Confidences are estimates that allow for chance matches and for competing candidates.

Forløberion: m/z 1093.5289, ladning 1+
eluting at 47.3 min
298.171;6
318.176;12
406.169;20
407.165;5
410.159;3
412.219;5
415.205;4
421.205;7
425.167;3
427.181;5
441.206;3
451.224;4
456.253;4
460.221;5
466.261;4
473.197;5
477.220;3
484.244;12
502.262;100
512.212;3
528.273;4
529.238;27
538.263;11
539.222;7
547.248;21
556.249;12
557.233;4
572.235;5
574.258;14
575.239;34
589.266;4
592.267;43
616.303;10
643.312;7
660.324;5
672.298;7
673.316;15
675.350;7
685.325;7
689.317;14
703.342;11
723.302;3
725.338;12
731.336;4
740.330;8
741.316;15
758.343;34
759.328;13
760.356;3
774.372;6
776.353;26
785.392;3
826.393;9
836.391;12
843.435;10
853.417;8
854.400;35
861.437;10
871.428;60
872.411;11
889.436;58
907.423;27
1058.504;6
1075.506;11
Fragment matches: 502.262 -> y4, 871.428 -> b9-18, 889.436 -> b9, 592.267 -> b6, 758.343 -> b8-18, 575.239 -> b6-17, 907.423 -> y8, 776.353 -> b8, 406.169 -> int. FSGN, 689.317 -> b7, 574.258 -> b6-18, 759.328 -> b8-17, 484.244 -> y4-18, 318.176 -> y2, 872.411 -> b9-17, 1075.506 -> parent-18, 616.303 -> y5, 861.437 -> a9, 672.298 -> b7-17, 421.205 -> b4, 298.171 -> int. PSI, 412.219 -> int. NPSI, 407.165 -> int. FSGN isotope, 760.356 -> y7
Rank 1: SVFSGNPSIW (confidence 99%)
PTMs: none | Calculated monoisotopic mass: 1092.5240 Da | Error: -2.2 ppm | Explained intensity: 62% | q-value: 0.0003 | From protein: Transmembrane protein 214 (TMEM214, Q6NUQ4) | Precursor neutral mass: 1092.522 Da

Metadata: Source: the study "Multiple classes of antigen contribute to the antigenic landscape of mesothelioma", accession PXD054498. The sample was prepared from Homo sapiens. The study maps the HLA class I immunopeptidome of mesothelioma to find candidate vaccine antigens such as cancer-testis antigens, endogenous retrovirus peptides and modified peptides. This deposit holds four pleural effusion cell samples, one per patient with epithelioid mesothelioma, each analysed once; there is no control group. Sample details: material: pleural effusion cells; clinical group: epithelioid malignant pleural mesothelioma; extract: HLA class I peptides (W6/32 immunoprecipitation). Digestion: none; peptides measured without protease treatment. Mass spectrometer used: Bruker Daltonics timsTOF series.